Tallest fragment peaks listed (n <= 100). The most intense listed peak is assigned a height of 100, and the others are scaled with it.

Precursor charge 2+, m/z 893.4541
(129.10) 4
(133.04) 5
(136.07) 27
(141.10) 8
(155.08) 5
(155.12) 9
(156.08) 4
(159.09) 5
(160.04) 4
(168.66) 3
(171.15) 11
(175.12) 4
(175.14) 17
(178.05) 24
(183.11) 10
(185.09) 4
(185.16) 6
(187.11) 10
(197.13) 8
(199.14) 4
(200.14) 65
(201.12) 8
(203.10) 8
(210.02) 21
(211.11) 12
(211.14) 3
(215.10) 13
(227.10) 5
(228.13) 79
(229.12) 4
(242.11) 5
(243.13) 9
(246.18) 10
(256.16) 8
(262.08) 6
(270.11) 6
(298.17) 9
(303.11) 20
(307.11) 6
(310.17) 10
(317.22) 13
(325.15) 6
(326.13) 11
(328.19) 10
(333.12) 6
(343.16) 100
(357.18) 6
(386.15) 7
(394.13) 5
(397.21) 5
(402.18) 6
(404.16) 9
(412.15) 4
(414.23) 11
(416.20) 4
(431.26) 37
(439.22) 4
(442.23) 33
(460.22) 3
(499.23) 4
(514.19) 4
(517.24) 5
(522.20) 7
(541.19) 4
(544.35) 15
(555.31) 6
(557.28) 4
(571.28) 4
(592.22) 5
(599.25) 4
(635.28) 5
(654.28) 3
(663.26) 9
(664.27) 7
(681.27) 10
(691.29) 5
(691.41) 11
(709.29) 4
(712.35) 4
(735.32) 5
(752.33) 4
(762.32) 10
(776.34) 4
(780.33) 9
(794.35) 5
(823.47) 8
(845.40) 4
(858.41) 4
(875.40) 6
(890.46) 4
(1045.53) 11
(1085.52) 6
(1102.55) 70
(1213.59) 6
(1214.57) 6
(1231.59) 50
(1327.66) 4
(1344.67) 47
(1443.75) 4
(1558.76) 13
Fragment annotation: 317.22 is y3 +LGK, 555.31 is y5 +TH, 1443.75 is y12, 1558.76 is y13 +D, 228.13 is b2 +QV, 343.16 is b3 +D, 1231.59 is b10, 129.10 is y1-H2O, 187.11 is y2-NH3, 211.11 is b2-NH3, 325.15 is b3-H2O, 326.13 is b3-NH3, 1213.59 is b10-H2O, 1214.57 is b10-NH3, 200.14 is a2, 159.09 is imm W
Top hit: QVDMWQTRVSTHLGK, tentative, 60%

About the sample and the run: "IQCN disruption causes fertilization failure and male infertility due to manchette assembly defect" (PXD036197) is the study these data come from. The sample was obtained from Mus musculus. Digestion enzyme: trypsin. Mass spectrometer used: Q Exactive HF. The software merged each recognised isotope cluster into one peak at charge 1.